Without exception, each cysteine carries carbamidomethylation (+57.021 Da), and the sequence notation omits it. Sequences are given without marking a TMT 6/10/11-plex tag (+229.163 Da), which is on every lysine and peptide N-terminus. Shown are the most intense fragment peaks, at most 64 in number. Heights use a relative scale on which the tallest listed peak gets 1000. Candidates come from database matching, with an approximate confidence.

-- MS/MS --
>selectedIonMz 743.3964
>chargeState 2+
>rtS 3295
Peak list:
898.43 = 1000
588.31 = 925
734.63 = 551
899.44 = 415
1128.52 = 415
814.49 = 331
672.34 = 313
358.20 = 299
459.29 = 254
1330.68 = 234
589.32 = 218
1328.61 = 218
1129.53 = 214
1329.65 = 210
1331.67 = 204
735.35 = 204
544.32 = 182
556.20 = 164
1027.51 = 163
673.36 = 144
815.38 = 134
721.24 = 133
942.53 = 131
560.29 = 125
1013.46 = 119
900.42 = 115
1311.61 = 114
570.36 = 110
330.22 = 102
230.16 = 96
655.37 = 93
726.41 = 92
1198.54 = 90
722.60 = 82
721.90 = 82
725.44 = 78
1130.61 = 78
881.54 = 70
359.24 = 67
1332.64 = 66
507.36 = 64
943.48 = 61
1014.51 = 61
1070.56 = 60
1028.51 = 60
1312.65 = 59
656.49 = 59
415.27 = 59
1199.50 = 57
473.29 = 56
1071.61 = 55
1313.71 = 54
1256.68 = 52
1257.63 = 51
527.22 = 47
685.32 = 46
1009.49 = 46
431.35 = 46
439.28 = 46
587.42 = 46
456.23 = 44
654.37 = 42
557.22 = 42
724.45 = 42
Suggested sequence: QTEPEQAGQLR
Estimated confidence: 0.99
PTMs: only the fixed ones
Chemical formula: C59[13C]4H105N18[15N]O22
Organism: Synechococcus elongatus
Neutral mass: 1484.778 Da
Residues whose order the peaks leave open: none
Peak assignments:
m/z 330.22: a1
m/z 358.20: b1
m/z 359.24: b1 isotope
m/z 431.35: a2
m/z 456.23: y4-17
m/z 459.29: b2
m/z 473.29: y4
m/z 527.22: y5-17
m/z 544.32: y5
m/z 560.29: a3
m/z 570.36: b3-18
m/z 588.31: b3
m/z 589.32: b3 isotope
m/z 654.37: y6-18
m/z 655.37: y6-17
m/z 672.34: y6
m/z 673.36: y6 isotope
m/z 685.32: b4
m/z 734.63: prec-18^2+
m/z 735.35: prec-17^2+
m/z 814.49: b5
m/z 815.38: b5 isotope
m/z 881.54: y8-17
m/z 898.43: y8
m/z 899.44: y8 isotope
m/z 942.53: b6
m/z 943.48: b6 isotope
m/z 1009.49: y9-18
m/z 1013.46: b7
m/z 1014.51: b7 isotope
m/z 1027.51: y9
m/z 1028.51: y9 isotope
m/z 1070.56: b8
m/z 1128.52: y10
m/z 1129.53: y10 isotope
m/z 1198.54: b9
m/z 1199.50: b9 isotope
m/z 1311.61: b10
m/z 1312.65: b10 isotope

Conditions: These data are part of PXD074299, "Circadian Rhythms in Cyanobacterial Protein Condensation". The biological material was derived from Synechococcus elongatus PCC 7942 = FACHB-805. Conditions of this sample: strain: PCC 7942; time: dawn; extract: insoluble pellet fraction. Enzyme: trypsin. MS instrument: Orbitrap Fusion Lumos | fragmentation: CID. Expect fragment mass errors of up to 0.5 m/z.